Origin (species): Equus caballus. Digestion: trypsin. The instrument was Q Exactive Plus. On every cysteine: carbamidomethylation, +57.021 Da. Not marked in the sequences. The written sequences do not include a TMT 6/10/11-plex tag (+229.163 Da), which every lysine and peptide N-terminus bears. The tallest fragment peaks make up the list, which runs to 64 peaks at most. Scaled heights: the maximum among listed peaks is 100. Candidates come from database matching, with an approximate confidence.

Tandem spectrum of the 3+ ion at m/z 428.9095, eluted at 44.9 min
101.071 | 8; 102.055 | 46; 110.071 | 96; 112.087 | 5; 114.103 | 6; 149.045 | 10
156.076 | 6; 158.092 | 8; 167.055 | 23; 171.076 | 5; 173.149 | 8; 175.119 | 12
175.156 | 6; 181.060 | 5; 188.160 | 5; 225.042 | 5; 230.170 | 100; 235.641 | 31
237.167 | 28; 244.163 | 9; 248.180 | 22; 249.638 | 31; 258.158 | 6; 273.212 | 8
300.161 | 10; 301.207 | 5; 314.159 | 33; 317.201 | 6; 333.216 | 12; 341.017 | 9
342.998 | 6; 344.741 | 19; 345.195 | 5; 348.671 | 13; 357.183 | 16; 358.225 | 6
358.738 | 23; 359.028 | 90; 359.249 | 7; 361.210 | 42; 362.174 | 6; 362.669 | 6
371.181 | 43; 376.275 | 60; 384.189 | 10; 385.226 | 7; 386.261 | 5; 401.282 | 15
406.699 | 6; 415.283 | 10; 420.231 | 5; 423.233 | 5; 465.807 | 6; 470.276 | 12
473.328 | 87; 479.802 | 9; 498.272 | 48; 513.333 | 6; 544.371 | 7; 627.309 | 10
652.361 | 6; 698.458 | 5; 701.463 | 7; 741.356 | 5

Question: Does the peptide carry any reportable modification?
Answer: No.

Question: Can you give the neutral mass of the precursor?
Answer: Computed: 1283.707 Da. Method: (m/z − 1.00728) × 3.

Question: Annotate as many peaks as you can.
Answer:
- 376.28: y1 +K
- 473.33: y2 +P
- 237.17: y2++
- 361.21: b1 +M
- 498.27: b2 +H
- 249.64: b2++
- 627.31: b3 +E
- 314.16: b3++
- 741.36: b4 +N
- 371.18: b4++
- 406.70: b5++ +A
- 359.25: y1-NH3
- 385.23: y5-H2O++
- 362.17: b4-H2O++
- 362.67: b4-NH3++
- 333.22: a1
- 470.28: a2
- 423.23: precursor-NH3+++
- 102.06: immonium E
- 110.07: immonium H
- 230.17: whole tag

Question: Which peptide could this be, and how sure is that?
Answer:
1) MHENAPK, probability 95%

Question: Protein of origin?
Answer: Protein S100-A9 (LOC100061663, A0A3Q2H830), residues 93 to 99.

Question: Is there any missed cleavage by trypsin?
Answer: No missed cleavages.

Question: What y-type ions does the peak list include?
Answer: y1 and y2.

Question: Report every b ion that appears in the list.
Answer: b1, b2, b3, b4 and b5.